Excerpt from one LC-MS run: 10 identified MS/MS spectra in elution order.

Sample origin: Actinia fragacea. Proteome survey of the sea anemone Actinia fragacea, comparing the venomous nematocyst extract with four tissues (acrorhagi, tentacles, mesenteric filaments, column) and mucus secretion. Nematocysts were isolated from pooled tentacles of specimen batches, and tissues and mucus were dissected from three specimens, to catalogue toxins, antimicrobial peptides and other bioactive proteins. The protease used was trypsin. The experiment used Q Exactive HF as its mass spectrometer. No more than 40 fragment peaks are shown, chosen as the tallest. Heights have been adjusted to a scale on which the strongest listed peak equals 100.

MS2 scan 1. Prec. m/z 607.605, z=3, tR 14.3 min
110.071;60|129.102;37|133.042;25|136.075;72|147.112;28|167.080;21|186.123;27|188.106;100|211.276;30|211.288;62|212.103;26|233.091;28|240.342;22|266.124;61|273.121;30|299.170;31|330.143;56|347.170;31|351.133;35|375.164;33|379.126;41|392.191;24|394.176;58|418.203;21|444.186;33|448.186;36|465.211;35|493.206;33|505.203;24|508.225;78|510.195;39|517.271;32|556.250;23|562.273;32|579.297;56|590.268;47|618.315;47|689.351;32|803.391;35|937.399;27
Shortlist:
1. FAHEASTNC(cam)NATVNER - 90%
Elemental formula: C73H113N25O28S
Peak annotations:
110.071  immonium H
133.042  immonium C(cam)
418.203  y3
517.271  y4
556.250  b5
618.315  y5
689.351  y6
803.391  y7

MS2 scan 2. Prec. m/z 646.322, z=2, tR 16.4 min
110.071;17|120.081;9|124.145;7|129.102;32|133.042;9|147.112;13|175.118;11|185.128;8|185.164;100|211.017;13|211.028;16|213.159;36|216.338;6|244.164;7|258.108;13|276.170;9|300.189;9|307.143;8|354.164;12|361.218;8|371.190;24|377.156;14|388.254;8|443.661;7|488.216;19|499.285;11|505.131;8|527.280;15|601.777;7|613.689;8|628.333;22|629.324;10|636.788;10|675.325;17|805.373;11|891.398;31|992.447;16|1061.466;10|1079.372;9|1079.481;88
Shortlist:
1. LVSTSEGDEQVK - 90%
Elemental formula: C53H90N14O23
Peak annotations:
129.102  y1-H2O
147.112  y1
185.164  a2
213.159  b2
258.108  EQ internal
300.189  b3
488.216  y9-NH3 2+
675.325  y6
891.398  y8
992.447  y9
1061.466  y10-H2O
1079.481  y10

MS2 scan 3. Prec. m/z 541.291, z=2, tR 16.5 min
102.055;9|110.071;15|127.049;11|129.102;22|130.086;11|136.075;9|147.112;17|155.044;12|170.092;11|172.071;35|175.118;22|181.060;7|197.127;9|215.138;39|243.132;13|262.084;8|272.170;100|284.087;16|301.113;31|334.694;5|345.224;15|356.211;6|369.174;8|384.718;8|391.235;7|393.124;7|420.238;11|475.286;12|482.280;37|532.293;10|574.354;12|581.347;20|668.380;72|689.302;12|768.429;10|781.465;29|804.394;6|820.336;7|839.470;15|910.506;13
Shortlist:
1. GNELSVHAVR - 99%
Elemental formula: C45H76N16O15
Peak annotations:
102.055  immonium E
110.071  immonium H
155.044  b2-NH3
172.071  b2
175.118  y1
284.087  b3-NH3
301.113  b3
334.694  y6 2+
345.224  y3
391.235  y7 2+
482.280  y4
581.347  y5
668.380  y6
781.465  y7
910.506  y8
Apparently also in the isolation window: ELAGHVTNLK (2+), giving y1 147.112, b2 243.132, y4 475.286, y5 574.354, y7 768.429, y8 839.470

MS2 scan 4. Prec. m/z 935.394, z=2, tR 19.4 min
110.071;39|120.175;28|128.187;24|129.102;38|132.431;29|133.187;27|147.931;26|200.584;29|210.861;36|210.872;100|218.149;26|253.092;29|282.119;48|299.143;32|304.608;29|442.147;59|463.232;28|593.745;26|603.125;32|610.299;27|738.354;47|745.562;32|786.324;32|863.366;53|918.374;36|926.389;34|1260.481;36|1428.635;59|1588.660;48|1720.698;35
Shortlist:
1. GSHC(cam)GTTSNTEGAFNMAK - 90%
Elemental formula: C74H116N24O29S2
Peak annotations:
110.071  immonium H
129.102  y1-H2O
218.149  y2
282.119  b3
442.147  b4
463.232  y4
610.299  y5
738.354  y7
786.324  y15-NH3 2+
863.366  y16 2+
926.389  precursor-H2O 2+
1260.481  b13
1428.635  y14
1588.660  y15

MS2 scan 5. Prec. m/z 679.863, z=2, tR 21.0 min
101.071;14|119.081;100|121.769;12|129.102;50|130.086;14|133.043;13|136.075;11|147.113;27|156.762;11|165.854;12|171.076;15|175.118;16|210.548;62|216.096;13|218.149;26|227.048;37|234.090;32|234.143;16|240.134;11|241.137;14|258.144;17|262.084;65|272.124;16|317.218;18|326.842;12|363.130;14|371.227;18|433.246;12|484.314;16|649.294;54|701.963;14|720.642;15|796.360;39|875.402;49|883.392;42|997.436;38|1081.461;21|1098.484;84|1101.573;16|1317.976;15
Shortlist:
1. KEILPDDGTGVSK - 90%
Elemental formula: C58H99N15O22
Peak annotations:
129.102  y1-H2O
130.086  y1-NH3
147.113  y1
234.143  y2
240.134  b2-H2O
258.144  b2
371.227  b3
484.314  b4
875.402  y9
1101.573  y11

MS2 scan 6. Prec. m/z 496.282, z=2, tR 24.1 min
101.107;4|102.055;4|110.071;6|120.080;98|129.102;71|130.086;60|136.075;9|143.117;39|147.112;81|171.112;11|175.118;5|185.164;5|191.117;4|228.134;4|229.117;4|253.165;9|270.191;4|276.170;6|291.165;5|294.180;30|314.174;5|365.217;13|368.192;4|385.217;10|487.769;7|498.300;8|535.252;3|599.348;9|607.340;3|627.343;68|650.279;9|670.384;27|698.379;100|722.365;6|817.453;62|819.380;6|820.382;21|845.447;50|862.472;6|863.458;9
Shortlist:
1. IRDLEAFK - 99%
Elemental formula: C45H74N12O13
Peak annotations:
101.107  immonium K
102.055  immonium E
120.080  immonium F
129.102  y1-H2O
130.086  y1-NH3
147.112  y1
229.117  DL internal
253.165  b2-NH3
270.191  b2
276.170  y2-H2O
294.180  y2
314.174  b5 2+
365.217  y3
368.192  b3-NH3
385.217  b3
487.769  precursor-NH3 2+
498.300  b4
599.348  a5
607.340  y5
627.343  b5
670.384  a6
698.379  b6
722.365  y6
817.453  a7
845.447  b7

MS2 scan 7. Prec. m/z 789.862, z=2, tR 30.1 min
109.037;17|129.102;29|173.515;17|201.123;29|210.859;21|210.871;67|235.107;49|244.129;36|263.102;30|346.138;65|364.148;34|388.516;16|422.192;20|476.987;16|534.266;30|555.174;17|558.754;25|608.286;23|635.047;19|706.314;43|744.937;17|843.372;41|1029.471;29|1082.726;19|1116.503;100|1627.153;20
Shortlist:
1. DFTVSSVHGDMQQK - 99%
Elemental formula: C66H103N19O24S
Peak annotations:
129.102  y1-H2O
201.123  TV internal
235.107  a2
263.102  b2
346.138  b3-H2O
364.148  b3
422.192  y7 2+
534.266  y4
558.754  y10 2+
608.286  y11 2+
706.314  y6
843.372  y7
1029.471  y9
1116.503  y10

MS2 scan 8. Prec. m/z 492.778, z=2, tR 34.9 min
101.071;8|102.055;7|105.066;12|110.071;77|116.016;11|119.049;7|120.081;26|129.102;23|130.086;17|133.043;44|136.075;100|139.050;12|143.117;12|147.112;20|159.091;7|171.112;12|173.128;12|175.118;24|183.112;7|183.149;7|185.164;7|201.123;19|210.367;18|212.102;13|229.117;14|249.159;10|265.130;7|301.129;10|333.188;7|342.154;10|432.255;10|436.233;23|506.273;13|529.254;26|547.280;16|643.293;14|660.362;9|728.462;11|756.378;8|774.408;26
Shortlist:
1. IPNIDVTGR - 99%
Elemental formula: C42H73N13O14
Peak annotations:
175.118  y1
183.149  a2
333.188  y3
432.255  y4
436.233  y8 2+
547.280  y5
660.362  y6
774.408  y7

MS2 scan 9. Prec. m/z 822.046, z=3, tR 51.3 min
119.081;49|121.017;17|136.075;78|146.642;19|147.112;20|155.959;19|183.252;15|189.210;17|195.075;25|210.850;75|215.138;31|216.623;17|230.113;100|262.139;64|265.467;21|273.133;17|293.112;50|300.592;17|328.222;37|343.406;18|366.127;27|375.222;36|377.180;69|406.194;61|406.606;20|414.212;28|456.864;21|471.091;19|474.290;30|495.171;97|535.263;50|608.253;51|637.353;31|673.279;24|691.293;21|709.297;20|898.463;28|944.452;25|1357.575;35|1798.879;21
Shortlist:
1. TQIGDHVIDQGDDGDNFYVIDK - 90%
Elemental formula: C106H158N28O40
Peak annotations:
136.075  immonium Y
147.112  y1
230.113  b2
262.139  y2
375.222  y3
474.290  y4
637.353  y5
898.463  y7
1357.575  y12

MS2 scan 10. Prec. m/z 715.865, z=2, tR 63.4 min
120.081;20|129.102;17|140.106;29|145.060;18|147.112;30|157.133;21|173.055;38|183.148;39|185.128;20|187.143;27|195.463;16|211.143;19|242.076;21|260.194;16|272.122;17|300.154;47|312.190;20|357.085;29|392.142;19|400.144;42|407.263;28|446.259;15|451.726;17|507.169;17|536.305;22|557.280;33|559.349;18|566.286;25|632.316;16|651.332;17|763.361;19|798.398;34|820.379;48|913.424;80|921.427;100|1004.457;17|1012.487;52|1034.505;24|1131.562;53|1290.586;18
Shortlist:
1. LADPLTGMADALDK - 99%
Elemental formula: C61H103N15O22S
Peak annotations:
129.102  y1-H2O
147.112  y1
157.133  a2
185.128  b2
300.154  b3
312.190  PLT internal
446.259  y4
557.280  y11-H2O 2+
566.286  y11 2+
632.316  y6
763.361  y7
820.379  y8
921.427  y9
1034.505  y10
1131.562  y11
Apparently also in the isolation window: DGSGTVDFDEFIK (2+), giving b2 173.055, y2 260.194, y3 407.263, y4 536.305, y5 651.332, y6 798.398, y7 913.424, y8 1012.487